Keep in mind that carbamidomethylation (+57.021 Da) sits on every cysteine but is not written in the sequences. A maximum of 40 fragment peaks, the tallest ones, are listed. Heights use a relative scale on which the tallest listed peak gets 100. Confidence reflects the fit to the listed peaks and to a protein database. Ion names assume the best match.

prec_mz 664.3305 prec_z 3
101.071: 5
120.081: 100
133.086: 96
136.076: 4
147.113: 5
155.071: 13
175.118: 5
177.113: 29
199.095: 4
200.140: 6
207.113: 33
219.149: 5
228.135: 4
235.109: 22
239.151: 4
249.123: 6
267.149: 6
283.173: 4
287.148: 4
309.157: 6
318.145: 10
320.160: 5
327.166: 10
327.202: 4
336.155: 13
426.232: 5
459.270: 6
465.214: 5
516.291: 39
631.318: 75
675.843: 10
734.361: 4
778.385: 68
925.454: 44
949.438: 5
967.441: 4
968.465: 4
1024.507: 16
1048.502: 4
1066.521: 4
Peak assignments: 175.118 = y1 +R, 459.270 = y4 +ANV, 516.291 = y5 +G, 631.318 = y6 +N[+0.9840], 778.385 = y7 +F, 925.454 = y8 +F, 1024.507 = y9 +V, 675.843 = y12^2+ +PTQ, 235.109 = b2 +SF, 336.155 = b3 +T, 967.441 = b9, 1066.521 = b10 +V, 318.145 = b3-H2O, 465.214 = b4-H2O, 949.438 = b9-H2O, 1048.502 = b10-H2O, 207.113 = a2, 200.140 = internal QV-CO, 228.135 = internal QV, 249.123 = internal FT, 309.157 = internal PTQ-H2O, 320.160 = internal TFA, 327.166 = internal PTQ, 426.232 = internal PTQV, 101.071 = immonium Q, 120.081 = immonium F
What it could be:
#1 SFTFASPTQVFFN[+0.9840]GANVR (prob. 99%)
Modified residues: deamidation on N13
Chemical formula: C92H131N23O27
Calculated mass: 1989.9585 Da
Precursor error: +5.6 ppm
Bonds covered: 10 of 17
Protein's organism: Homo sapiens
Precursor neutral mass: 1989.970 Da
Order not shown by the fragments: S1-F2, F4-S6, P7-Q9, A15-V17

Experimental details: Source species: Homo sapiens. Experimental condition: material: colorectal tissue, microdissected cells (FFPE); clinical group: normal mucosa. MS/MS fragmentation: HCD.